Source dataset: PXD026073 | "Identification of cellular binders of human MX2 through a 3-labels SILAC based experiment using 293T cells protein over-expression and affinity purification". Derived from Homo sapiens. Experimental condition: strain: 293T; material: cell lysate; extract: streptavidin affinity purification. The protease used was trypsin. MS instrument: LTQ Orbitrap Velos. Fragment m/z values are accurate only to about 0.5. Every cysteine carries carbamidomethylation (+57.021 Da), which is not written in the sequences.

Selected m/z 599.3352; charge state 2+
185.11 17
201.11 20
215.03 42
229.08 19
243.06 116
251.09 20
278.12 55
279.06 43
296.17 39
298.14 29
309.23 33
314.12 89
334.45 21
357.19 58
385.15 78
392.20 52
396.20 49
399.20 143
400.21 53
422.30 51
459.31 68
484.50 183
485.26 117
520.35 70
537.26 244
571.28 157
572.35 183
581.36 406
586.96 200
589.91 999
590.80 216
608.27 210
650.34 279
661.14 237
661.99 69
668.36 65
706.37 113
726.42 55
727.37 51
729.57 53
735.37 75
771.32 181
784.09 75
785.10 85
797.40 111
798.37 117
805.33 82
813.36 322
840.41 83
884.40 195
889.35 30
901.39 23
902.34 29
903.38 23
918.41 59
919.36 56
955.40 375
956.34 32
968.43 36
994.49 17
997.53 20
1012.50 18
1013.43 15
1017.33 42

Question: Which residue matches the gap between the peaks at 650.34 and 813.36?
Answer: The separation is 163.02, consistent with tyrosine (Y) at residue mass 163.06.

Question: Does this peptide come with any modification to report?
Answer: Yes. Present: a heavy SILAC label on R10.

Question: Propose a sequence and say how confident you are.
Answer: LEAAYLDLQR[Label:13C(6)], fairly confident

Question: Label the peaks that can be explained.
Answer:
| m/z | ion |
|---|---|
| 309.23 | y2 |
| 422.30 | y3 |
| 537.26 | y4 |
| 650.34 | y5 |
| 813.36 | y6 |
| 884.40 | y7 |
| 955.40 | y8 |
| 243.06 | b2 |
| 314.12 | b3 |
| 385.15 | b4 |
| 661.14 | b6 |
| 889.35 | b8 |
| 1017.33 | b9 |
| 296.17 | b3-H2O |
| 215.03 | a2 |
| 357.19 | a4 |
| 589.91 | parent-H2O^2 |
| 661.99 | b6 13C |
| 956.34 | y8 13C |

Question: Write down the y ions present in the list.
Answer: y2, y3, y4, y5, y6, y7 and y8.

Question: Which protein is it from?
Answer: Tubulin-specific chaperone A (TBCA, O75347), residues 71 to 80.

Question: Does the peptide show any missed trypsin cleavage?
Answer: Missed sites: 0.